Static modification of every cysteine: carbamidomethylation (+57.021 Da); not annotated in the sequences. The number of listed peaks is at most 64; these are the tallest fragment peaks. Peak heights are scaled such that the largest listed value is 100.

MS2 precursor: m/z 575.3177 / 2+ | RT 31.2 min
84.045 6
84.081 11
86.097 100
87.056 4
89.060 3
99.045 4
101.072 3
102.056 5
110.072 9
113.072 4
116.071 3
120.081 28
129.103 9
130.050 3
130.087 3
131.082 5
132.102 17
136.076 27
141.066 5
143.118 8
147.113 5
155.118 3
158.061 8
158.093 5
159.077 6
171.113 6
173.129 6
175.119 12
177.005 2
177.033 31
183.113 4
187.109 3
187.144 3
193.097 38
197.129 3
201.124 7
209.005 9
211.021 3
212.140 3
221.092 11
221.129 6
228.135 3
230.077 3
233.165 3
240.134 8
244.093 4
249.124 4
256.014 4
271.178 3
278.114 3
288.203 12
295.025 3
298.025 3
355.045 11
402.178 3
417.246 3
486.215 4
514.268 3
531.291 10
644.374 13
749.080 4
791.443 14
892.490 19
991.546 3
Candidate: GTVTFLNELR
How sure: 0.99
Alternatives: none found
Modifications: none
Chemical formula: C51H84N14O16
Precursor mass error: +1.6 ppm
Intensity explained: 52%
Cleavages seen: 8 of 9
Source protein: Protein phosphatase PPM11, putative (PF3D7_1208900, Q8I5V9)
Observed mass: 1148.621 Da
Residues whose order the peaks leave open: G1-T2
Assignments: y1 175.119, y2 288.203, y3 417.246, y4 531.291, y5 644.374, y6 791.443, y7 892.490, b2 159.077, y1-NH3 158.093, y2-NH3 271.178, y4-NH3 514.268, b2-H2O 141.066, b3-H2O 240.134, a2 131.082, internal TV-CO 173.129, internal TV-H2O 183.113, internal TV 201.124, internal TF-CO 221.129, internal LN 228.135, internal NE 244.093, internal TF 249.124, imm E-H2O 84.045, imm L/I 86.097, imm N 87.056, imm E 102.056, imm F 120.081

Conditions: The material is from Plasmodium falciparum 3D7. Conditions of this sample: genotype: episomal PfRbx1-myc expression; treatment: Myc-Trap immunoprecipitation; extract: anti-Myc immunoprecipitate eluate. enzyme=trypsin. The instrument was Q Exactive HF, and the fragmentation method was HCD.